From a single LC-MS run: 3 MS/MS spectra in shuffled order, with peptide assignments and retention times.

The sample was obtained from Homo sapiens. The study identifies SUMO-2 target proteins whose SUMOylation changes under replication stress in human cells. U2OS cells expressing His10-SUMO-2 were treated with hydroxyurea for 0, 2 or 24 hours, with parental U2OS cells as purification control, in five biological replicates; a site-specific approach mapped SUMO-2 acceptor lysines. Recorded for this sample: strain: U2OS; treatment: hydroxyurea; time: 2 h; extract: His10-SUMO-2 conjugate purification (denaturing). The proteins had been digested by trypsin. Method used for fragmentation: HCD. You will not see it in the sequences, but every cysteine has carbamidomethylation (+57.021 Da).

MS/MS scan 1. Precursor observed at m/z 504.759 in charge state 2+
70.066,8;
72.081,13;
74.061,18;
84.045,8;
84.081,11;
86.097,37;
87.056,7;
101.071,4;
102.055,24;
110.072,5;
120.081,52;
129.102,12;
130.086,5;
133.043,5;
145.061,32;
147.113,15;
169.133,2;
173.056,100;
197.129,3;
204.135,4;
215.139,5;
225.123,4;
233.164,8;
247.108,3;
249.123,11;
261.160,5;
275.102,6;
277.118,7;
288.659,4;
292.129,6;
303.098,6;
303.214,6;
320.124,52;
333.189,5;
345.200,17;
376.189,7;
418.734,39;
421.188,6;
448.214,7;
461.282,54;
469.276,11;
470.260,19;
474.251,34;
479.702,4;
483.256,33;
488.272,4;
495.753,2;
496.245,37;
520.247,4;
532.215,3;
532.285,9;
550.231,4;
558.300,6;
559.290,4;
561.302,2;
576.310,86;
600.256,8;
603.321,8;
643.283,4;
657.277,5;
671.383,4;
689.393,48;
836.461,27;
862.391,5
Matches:
1) [Carbamyl]-EFLDGTRK (very strong)
Annotation:
70.066,8 (?);
72.081,13 (?);
74.061,18 (Imm-T);
84.045,8 (Imm-E-H2O);
84.081,11 (Imm-K-NH3);
86.097,37 (Imm-L/I);
87.056,7 (?);
101.071,4 (?);
102.055,24 (Imm-E);
110.072,5 (?);
120.081,52 (Imm-F);
129.102,12 (y1-H2O+);
130.086,5 (y1-NH3+);
133.043,5 (?);
145.061,32 (a1+);
147.113,15 (y1+);
169.133,2 (?);
173.056,100 (b1+);
197.129,3 (?);
204.135,4 (?);
215.139,5 (?);
225.123,4 (?);
233.164,8 (int FL-CO);
247.108,3 (?);
249.123,11 (?);
261.160,5 (int FL);
275.102,6 (?);
277.118,7 (?);
288.659,4 (y5++);
292.129,6 (a2+);
303.098,6 (?);
303.214,6 (y2+);
320.124,52 (b2+);
333.189,5 (?);
345.200,17 (y6++);
376.189,7 (int FLD);
418.734,39 (y7++);
421.188,6 (?);
448.214,7 (?);
461.282,54 (y4+);
469.276,11 (?);
470.260,19 (?);
474.251,34 (?);
479.702,4 (?);
483.256,33 (?);
488.272,4 (?);
495.753,2 (parent-H2O++);
496.245,37 (parent-NH3++);
520.247,4 (?);
532.215,3 (?);
532.285,9 (?);
550.231,4 (?);
558.300,6 (y5-H2O+);
559.290,4 (?);
561.302,2 (?);
576.310,86 (y5+);
600.256,8 (?);
603.321,8 (?);
643.283,4 (?);
657.277,5 (?);
671.383,4 (y6-H2O+);
689.393,48 (y6+);
836.461,27 (y7+);
862.391,5 (?)
Eluted at 37.7 min

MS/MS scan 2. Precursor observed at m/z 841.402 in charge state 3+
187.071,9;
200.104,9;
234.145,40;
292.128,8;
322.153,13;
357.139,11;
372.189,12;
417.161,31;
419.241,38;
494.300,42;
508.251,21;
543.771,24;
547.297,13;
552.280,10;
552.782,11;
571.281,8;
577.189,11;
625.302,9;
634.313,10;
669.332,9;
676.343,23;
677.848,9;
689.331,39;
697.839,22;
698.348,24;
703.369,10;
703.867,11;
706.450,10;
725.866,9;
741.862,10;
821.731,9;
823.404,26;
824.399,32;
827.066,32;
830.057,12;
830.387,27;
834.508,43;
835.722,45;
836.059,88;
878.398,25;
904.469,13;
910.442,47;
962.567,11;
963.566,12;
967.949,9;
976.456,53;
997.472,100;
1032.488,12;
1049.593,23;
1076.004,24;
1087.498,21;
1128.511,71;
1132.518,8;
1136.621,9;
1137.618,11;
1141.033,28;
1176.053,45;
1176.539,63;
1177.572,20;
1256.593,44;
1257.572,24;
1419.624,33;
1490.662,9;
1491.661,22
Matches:
1) [Carbamyl]-KAEAQPVHQAYQMSSFEQPFR (very strong)
Annotation:
187.071,9 (?);
200.104,9 (int AQ);
234.145,40 (?);
292.128,8 (int YQ);
322.153,13 (?);
357.139,11 (?);
372.189,12 (b3+);
417.161,31 (?);
419.241,38 (y3+);
494.300,42 (?);
508.251,21 (b9-NH3++);
543.771,24 (b10-NH3++);
547.297,13 (y4+);
552.280,10 (b10++);
552.782,11 (b10++ M+1);
571.281,8 (b5+);
577.189,11 (?);
625.302,9 (b11-NH3++);
634.313,10 (?);
669.332,9 (?);
676.343,23 (y5+);
677.848,9 (?);
689.331,39 (b12-NH3++);
697.839,22 (b12++);
698.348,24 (?);
703.369,10 (?);
703.867,11 (?);
706.450,10 (?);
725.866,9 (?);
741.862,10 (?);
821.731,9 (?);
823.404,26 (y6+);
824.399,32 (?);
827.066,32 (?);
830.057,12 (?);
830.387,27 (?);
834.508,43 (?);
835.722,45 (parent-NH3+++);
836.059,88 (parent-NH3+++ M+1);
878.398,25 (y14++);
904.469,13 (b8+);
910.442,47 (y7+);
962.567,11 (?);
963.566,12 (?);
967.949,9 (y16-NH3++);
976.456,53 (y16++);
997.472,100 (y8+);
1032.488,12 (?);
1049.593,23 (?);
1076.004,24 (y18++);
1087.498,21 (?);
1128.511,71 (y9+);
1132.518,8 (?);
1136.621,9 (?);
1137.618,11 (?);
1141.033,28 (?);
1176.053,45 (y20++);
1176.539,63 (?);
1177.572,20 (?);
1256.593,44 (y10+);
1257.572,24 (?);
1419.624,33 (y11+);
1490.662,9 (y12+);
1491.661,22 (?)
Eluted at 71.8 min

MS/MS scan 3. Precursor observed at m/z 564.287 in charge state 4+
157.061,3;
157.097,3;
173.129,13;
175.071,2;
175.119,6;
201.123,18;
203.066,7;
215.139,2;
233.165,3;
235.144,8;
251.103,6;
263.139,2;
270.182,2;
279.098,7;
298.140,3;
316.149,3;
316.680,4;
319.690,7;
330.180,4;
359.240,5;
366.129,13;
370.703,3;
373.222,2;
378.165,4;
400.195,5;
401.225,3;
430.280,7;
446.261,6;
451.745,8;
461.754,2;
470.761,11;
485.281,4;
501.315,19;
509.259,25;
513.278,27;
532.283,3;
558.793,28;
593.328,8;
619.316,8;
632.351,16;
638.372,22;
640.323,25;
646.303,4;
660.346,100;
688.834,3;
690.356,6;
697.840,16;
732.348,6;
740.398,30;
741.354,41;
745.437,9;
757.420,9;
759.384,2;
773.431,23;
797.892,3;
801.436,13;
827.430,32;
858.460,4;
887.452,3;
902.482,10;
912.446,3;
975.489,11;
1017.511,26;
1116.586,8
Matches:
1) NRELFISDYVDTYHAAALR (very strong)
Annotation:
157.061,3 (?);
157.097,3 (?);
173.129,13 (int IS-CO);
175.071,2 (int SD-CO);
175.119,6 (y1+);
201.123,18 (int IS);
203.066,7 (int SD);
215.139,2 (?);
233.165,3 (?);
235.144,8 (int YV-CO);
251.103,6 (int DY-CO);
263.139,2 (int YV);
270.182,2 (?);
279.098,7 (int DY);
298.140,3 (int ISD-H2O);
316.149,3 (int ISD);
316.680,4 (?);
319.690,7 (y6++);
330.180,4 (?);
359.240,5 (y3+);
366.129,13 (int SDY);
370.703,3 (?);
373.222,2 (?);
378.165,4 (int DYV);
400.195,5 (b3+);
401.225,3 (y7++);
430.280,7 (y4+);
446.261,6 (?);
451.745,8 (y8++);
461.754,2 (?);
470.761,11 (?);
485.281,4 (a4+);
501.315,19 (y5+);
509.259,25 (y9++);
513.278,27 (b4+);
532.283,3 (?);
558.793,28 (y10++);
593.328,8 (?);
619.316,8 (b10++);
632.351,16 (a5+);
638.372,22 (y6+);
640.323,25 (y11++);
646.303,4 (?);
660.346,100 (b5+);
688.834,3 (y12-H2O++);
690.356,6 (?);
697.840,16 (y12++);
732.348,6 (y13-H2O++);
740.398,30 (?);
741.354,41 (y13++);
745.437,9 (a6+);
757.420,9 (?);
759.384,2 (?);
773.431,23 (b6+);
797.892,3 (y14++);
801.436,13 (y7+);
827.430,32 (?);
858.460,4 (?);
887.452,3 (?);
902.482,10 (y8+);
912.446,3 (?);
975.489,11 (b8+);
1017.511,26 (y9+);
1116.586,8 (y10+)
Eluted at 81.5 min